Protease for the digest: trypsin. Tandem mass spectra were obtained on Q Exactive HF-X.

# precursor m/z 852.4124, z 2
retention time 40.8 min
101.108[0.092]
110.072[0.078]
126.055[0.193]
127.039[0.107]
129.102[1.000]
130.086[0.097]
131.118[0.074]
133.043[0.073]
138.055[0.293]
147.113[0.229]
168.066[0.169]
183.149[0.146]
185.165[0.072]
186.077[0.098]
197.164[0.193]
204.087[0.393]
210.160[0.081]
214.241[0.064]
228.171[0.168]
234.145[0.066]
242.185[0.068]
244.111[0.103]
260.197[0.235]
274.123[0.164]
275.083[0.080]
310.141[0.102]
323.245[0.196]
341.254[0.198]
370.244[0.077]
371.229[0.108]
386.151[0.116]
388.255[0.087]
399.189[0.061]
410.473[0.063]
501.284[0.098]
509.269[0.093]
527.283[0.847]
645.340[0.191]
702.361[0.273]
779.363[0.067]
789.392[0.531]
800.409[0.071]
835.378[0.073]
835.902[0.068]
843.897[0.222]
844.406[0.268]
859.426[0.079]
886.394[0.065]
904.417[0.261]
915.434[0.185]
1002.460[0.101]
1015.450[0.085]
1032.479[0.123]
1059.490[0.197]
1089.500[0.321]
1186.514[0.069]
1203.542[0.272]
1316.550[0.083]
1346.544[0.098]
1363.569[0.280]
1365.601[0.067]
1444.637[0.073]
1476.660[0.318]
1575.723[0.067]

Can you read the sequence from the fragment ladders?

Precursor at m/z 852.4124 and 2+, hence neutral mass 1702.810 Da.

y-ion ladder, read starting at the C-terminus, from H2O plus a proton (19.018):
y1 147.113: +128.095 = K
y2 260.197: +113.084 = L/I
y3 388.255: +128.058 = Q
y5 645.340: +257.085 = a gap that fits C(+57.02) + P, or E + Q (order open)
y6 702.361: +57.021 = G
y7 789.392: +87.031 = S
y8 904.417: +115.025 = D
y9 1032.479: +128.062 = Q
y10 1089.500: +57.021 = G
y11 1203.542: +114.042 = N
y12 1363.569: +160.027 = C(+57.02)
y13 1476.660: +113.091 = L/I
y14 1575.723: +99.063 = V
Final y -> MH+: 128.09 = K

b series, N-terminal end first, starting from the mass of a proton (1.007):
b2 228.171: +227.164 = a gap that fits K + V (order open)
b3 341.254: +113.083 = L/I
b4 501.284: +160.030 = C(+57.02)
b? 800.409: +299.125 = a gap, left open
b? 915.434: +115.025 = D
b? 1002.460: +87.026 = S
b? 1059.490: +57.030 = G
b? 1444.637: +385.147 = a gap, left open
Between the last b ion and the whole peptide (MH+ - H2O): 241.17 = a gap that fits K + L/I (order open)

Reading, N- to C-terminus: KVLC[Carbamidomethyl]NGQDSG(257.085 Da)QLK (unresolved stretches are given as masses). Each L may be isoleucine.

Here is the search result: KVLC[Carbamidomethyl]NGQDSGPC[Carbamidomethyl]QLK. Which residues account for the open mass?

- PC[Carbamidomethyl]: calculated 257.083, observed 257.085
The peptide's calculated mass is 1702.813 Da.

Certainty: firm
Ion assignments: [(147.113, "y1"), (260.197, "y2"), (388.255, "y3"), (645.340, "y5"), (702.361, "y6"), (789.392, "y7"), (904.417, "y8"), (1032.479, "y9"), (1089.500, "y10"), (1203.542, "y11"), (1363.569, "y12"), (1476.660, "y13"), (1575.723, "y14"), (228.171, "b2"), (341.254, "b3"), (501.284, "b4"), (800.409, "b7"), (915.434, "b8"), (1002.460, "b9"), (1059.490, "b10"), (1444.637, "b13"), (779.363, "b14(2+)"), (129.102, "y1-H2O"), (130.086, "y1-NH3"), (242.185, "y2-H2O"), (370.244, "y3-H2O"), (371.229, "y3-NH3"), (1015.450, "y9-NH3"), (1186.514, "y11-NH3"), (1346.544, "y12-NH3"), (210.160, "b2-H2O"), (323.245, "b3-H2O"), (101.108, "a1"), (843.897, "precursor-NH3(2+)"), (274.123, "int(LC[Carbamidomethyl])"), (275.083, "int(C[Carbamidomethyl]N)"), (386.151, "int(PC[Carbamidomethyl]Q)"), (133.043, "imm C(cam)"), (844.406, "precursor-NH3(2+) isotope")]